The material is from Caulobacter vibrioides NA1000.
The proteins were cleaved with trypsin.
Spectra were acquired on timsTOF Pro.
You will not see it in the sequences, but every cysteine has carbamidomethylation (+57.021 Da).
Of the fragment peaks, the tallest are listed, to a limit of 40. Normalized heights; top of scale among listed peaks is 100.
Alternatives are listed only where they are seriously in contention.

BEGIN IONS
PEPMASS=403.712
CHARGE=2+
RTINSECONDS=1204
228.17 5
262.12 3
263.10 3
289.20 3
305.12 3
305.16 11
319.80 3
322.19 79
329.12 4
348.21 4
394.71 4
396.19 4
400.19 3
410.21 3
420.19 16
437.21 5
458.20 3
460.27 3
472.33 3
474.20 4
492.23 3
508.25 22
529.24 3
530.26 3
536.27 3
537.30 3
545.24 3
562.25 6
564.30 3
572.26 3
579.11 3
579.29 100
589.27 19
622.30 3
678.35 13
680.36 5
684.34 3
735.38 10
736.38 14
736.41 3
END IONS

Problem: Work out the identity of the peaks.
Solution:
- y(2), 322.19
- y(3), 437.21
- y(4), 508.25
- y(5), 579.29
- y(6), 678.35
- y(7), 735.38
- y(2)-NH3, 305.16
- y(3)-NH3, 420.19
- p-H2O^2+, 394.71
- DF internal, 263.10

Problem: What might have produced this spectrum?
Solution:
1. AGVAADFR | 0.99